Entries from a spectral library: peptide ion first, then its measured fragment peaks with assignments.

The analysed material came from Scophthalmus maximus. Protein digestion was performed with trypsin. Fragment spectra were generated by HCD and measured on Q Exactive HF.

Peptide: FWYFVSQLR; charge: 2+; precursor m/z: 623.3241
110.071 3
120.081 35 imm. F
120.092 2
129.103 4
130.065 3
130.086 1
132.081 6
136.076 13 imm. Y
141.103 1
143.118 3
147.092 2
147.113 4
159.077 2
159.092 11 imm. W
171.113 1
171.150 1
175.087 42
175.116 6 y1
183.149 1
185.129 1
186.124 7
187.087 10
189.102 1
199.181 3
201.123 2
214.119 2
215.140 1
217.136 1
219.151 1
225.966 2
227.176 1
260.203 1
261.141 1
283.144 3 int. YF-CO
288.204 3 y2
289.134 1
305.129 1
306.160 38 a2
306.205 2
311.139 3 int. YF
322.156 4 int. WY-CO
329.144 1
334.155 37 b2
334.207 1
350.151 2 int. WY
380.160 1
382.209 1
416.263 1 y3
452.193 1
479.275 2
486.272 1 y4-NH3
490.254 2
497.217 6 b3
503.293 18 y4
597.288 1
602.362 24 y5
616.375 1
644.288 1 b4
716.404 1
717.409 2
730.457 1
731.416 1 y6-H2O
749.430 48 y6
773.365 1
895.478 3
912.494 100 y7
1018.528 2
1031.562 5
1098.576 6 y8
Certainty: 0.99

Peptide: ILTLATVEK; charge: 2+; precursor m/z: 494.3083
110.071 6
120.081 11
127.087 2
129.102 11 y1-H2O
130.065 4
130.086 5 y1-NH3
136.076 10
143.118 6
147.113 10 y1
155.082 2
157.134 2 int. LA-CO
159.092 29
169.134 2
171.113 2
171.150 4
173.129 2 int. TV-CO
175.119 12
183.113 2 int. TV-H2O
185.130 3 int. LA
185.165 34
185.186 2
187.087 2
187.144 10 int. LT-CO
197.129 4 int. LT-H2O
199.146 2
199.181 75 a2
201.124 4 int. TV
213.160 9
215.139 10 int. LT
225.972 2
227.176 29 b2
228.134 2
235.108 6
242.148 4
244.627 4
254.149 2
258.163 10
276.154 9 y2
286.150 2
286.182 2
287.159 4
288.204 2
310.212 3 b3-H2O
328.225 5 b3
330.167 2 int. TVE
341.144 2
363.199 10
369.213 5
375.224 7 y3
379.188 2
385.257 2
387.223 3 int. TLAT
391.198 2
396.226 2
399.237 3
400.243 4
401.201 2 int. ATVE
427.703 2
428.760 9 y8-H2O^2+
442.762 3
450.276 2
461.755 2
468.281 8
471.225 3
476.272 9 y4
484.781 3
485.301 7 parent-H2O^2+
488.246 33
498.273 2
504.279 3
529.300 2 y5-H2O
547.308 23 y5
571.313 2
581.372 2
587.317 10
588.316 11
597.327 3
615.331 2
627.333 2
628.344 4
633.317 7
634.328 2
660.391 17 y6
684.344 6
687.370 2
725.395 6
726.387 2
736.375 2
743.428 5 y7-H2O
746.409 4
752.397 2
761.441 100 y7
771.428 7
773.395 17
774.397 58
816.480 2
856.512 6 y8-H2O
873.471 3
874.523 22 y8
887.518 2
Certainty: 0.99